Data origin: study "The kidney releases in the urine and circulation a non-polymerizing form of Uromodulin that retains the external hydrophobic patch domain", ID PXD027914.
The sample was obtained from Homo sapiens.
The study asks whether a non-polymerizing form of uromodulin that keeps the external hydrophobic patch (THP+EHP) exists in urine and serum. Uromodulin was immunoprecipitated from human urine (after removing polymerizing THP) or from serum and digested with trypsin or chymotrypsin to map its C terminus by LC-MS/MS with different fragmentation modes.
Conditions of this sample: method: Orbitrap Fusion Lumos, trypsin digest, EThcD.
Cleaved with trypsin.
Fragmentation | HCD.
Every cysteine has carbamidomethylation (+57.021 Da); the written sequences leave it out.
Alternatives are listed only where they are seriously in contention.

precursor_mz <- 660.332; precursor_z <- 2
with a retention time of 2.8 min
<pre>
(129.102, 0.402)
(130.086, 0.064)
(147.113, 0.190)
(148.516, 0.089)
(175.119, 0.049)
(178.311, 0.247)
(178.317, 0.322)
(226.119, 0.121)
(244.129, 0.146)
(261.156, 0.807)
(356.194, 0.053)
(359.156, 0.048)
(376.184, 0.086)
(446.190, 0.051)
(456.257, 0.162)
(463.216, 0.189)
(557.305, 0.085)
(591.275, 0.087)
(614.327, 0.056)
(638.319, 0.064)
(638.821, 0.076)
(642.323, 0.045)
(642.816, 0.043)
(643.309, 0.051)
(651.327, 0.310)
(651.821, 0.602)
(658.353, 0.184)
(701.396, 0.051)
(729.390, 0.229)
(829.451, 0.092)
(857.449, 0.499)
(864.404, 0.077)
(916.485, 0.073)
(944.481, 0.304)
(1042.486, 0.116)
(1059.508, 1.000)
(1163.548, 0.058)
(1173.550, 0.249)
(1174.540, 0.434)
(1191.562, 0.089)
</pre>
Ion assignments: y1 +K 147.11, y2 +N 261.16, y3 +D 376.18, y4 +S 463.22, y5 +Q 591.28, y8 +TTA 864.40, y11 +AVE 1163.55, b4 456.26, b5 +T 557.31, b6 +T 658.35, b7 +A 729.39, b8 +Q 857.45, b9 +S 944.48, b10 +D 1059.51, b11 +N 1173.55, y1-H2O 129.10, y1-NH3 130.09, y2-NH3 244.13, y3-NH3 359.16, y4-NH3 446.19, b7-H2O^2 356.19, b10-NH3 1042.49, a7 701.40, a8 829.45, a9 916.49, precursor-H2O^2 651.33, precursor-NH3^2 651.82
Likeliest peptide: RAVETTAQSDNK
Match confidence: 99%
Modified residues: none | Formula: C52H90N18O22 | Calculated mass: 1318.6477 Da | Share of listed intensity explained: 79% | Backbone bonds with an ion: 9 of 11 | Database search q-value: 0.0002 | Species: Homo sapiens | Precursor neutral mass: 1318.649 Da